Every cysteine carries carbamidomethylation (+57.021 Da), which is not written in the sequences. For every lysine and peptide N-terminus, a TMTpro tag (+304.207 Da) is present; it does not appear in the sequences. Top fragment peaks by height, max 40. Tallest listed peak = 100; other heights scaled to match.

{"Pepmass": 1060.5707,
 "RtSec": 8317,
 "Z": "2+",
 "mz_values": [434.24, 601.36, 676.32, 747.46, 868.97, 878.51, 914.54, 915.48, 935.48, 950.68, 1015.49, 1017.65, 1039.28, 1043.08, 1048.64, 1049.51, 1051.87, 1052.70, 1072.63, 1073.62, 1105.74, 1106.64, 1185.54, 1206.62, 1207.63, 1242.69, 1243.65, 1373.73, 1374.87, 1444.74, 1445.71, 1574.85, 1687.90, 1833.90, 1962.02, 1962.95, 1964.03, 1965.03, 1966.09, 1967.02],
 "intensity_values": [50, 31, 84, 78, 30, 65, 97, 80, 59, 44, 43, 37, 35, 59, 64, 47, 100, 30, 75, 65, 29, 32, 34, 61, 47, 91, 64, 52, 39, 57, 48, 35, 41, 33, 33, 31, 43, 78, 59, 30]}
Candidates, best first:
#1 ELEAMGLGTPSEAIEIR, probability 99%
PTMs: only the fixed ones | Calculated monoisotopic mass: 2119.1156 Da | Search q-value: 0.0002 | Protein: Isoform 2 of Transforming acidic coiled-coil-containing protein 2 (TACC2, O95359-2) | Neutral mass: 2119.127 Da | Residues whose order the peaks leave open: L2-E3, P10-E12, A13-R17
Ion assignments: 434.24 = b1, 601.36 = y5, 676.32 = b3, 747.46 = b4, 878.51 = b5, 914.54 = y8, 935.48 = b6, 1015.49 = y9, 1048.64 = b7, 1049.51 = b7 iso1, 1051.87 = precursor-H2O(2+), 1072.63 = y10, 1073.62 = y10 iso1, 1105.74 = b8, 1185.54 = y11, 1206.62 = b9, 1207.63 = b9 iso1, 1242.69 = y12, 1243.65 = y12 iso1, 1373.73 = y13, 1374.87 = y13 iso1, 1444.74 = y14, 1445.71 = y14 iso1

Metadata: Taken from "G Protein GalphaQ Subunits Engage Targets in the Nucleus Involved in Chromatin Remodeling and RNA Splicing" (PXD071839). This sample is of Homo sapiens origin. Conditions of this sample: strain: HEK293A; material: cells; extract: streptavidin pulldown of biotinylated proteins; multiplexed conditions: Galphaq(Q209L)-TurboID, Galphaq(wild type)-TurboID, TurboID-CaaX control. Digestion enzyme: trypsin. Tandem mass spectra were obtained on Orbitrap Fusion by means of CID fragmentation. Fragment masses are of low resolution, good to about 0.5 m/z.